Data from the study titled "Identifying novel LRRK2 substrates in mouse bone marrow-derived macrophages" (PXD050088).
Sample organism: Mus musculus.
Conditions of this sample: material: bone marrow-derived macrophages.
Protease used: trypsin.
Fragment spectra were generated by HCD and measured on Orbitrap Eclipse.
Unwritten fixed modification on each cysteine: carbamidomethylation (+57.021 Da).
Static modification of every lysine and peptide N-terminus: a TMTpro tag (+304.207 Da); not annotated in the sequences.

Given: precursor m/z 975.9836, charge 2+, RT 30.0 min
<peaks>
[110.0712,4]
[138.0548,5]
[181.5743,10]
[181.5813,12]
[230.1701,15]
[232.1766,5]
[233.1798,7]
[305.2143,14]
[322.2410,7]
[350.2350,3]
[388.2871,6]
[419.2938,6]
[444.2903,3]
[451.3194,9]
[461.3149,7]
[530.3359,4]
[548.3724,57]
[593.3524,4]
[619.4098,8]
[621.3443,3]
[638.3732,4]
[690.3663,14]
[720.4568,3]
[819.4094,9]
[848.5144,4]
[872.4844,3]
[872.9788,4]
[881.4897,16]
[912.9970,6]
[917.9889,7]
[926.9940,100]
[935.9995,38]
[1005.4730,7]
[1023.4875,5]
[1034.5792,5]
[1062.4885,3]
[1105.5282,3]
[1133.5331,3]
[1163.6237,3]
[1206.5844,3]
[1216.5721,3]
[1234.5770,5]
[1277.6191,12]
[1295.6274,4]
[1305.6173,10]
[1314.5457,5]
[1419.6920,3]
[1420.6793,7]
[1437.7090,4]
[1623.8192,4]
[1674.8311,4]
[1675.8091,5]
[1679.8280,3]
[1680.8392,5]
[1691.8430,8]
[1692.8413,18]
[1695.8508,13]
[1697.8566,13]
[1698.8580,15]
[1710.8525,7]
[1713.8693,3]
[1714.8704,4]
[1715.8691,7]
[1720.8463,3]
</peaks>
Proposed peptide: RCS[Phospho]EGEGATAPK (confidence 0.99)
Modifications: phosphorylation on S3
Monoisotopic mass: 1949.9527 Da
Error: -0.0 ppm
Explained intensity: 46%
Bonds covered: 9 of 11
From protein: Ubiquitin carboxyl-terminal hydrolase 36 (Usp36, B1AQJ2)
Organism: Mus musculus
Measured neutral mass: 1949.953 Da
Labelled peaks: intact tag = 305.2143; y1 = 451.3194; b1 = 461.3149; y2 = 548.3724; a2 = 593.3524; y3 = 619.4098; b2 = 621.3443; b3-H3PO4 = 690.3663; y4 = 720.4568; b4-H3PO4 = 819.4094; y6 = 848.5144; p-H3PO4++ = 926.9940; b6-H3PO4 = 1005.4730; y8 = 1034.5792; b7-H3PO4 = 1062.4885; b8-H3PO4 = 1133.5331; y9 = 1163.6237; b9-H3PO4 = 1234.5770; b10-H3PO4 = 1305.6173; b9-H2O = 1314.5457